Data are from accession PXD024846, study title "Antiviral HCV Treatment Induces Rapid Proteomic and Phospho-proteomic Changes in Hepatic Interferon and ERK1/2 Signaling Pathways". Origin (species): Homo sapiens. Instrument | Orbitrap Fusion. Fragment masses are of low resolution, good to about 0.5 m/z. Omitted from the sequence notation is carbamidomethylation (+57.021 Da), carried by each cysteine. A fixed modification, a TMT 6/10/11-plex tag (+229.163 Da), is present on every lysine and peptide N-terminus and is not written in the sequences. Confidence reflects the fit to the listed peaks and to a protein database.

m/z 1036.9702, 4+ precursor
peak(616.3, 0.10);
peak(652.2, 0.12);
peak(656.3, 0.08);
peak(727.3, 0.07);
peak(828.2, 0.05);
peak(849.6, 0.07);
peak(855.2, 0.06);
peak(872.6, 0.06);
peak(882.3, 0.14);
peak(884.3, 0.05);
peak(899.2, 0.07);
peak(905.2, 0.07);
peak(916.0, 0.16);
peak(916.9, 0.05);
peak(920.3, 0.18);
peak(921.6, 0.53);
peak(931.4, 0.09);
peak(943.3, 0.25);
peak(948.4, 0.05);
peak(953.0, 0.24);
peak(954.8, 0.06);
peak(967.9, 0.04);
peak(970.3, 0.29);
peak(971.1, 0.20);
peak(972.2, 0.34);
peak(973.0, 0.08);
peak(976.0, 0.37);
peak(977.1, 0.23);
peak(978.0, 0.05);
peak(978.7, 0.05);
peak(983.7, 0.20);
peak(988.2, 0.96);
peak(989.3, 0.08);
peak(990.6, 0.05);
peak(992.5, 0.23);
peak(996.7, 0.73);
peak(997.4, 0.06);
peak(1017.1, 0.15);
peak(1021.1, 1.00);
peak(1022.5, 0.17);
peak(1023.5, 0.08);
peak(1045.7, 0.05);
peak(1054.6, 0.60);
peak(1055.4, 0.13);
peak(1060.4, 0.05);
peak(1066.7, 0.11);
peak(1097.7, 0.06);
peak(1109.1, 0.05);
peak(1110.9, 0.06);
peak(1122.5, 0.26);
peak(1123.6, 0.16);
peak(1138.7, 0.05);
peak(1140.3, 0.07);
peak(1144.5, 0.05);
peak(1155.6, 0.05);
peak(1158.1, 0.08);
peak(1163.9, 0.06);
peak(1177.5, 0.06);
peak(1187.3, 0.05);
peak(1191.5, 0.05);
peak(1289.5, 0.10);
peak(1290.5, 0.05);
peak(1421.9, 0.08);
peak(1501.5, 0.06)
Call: none found
Neutral mass: 4143.852 Da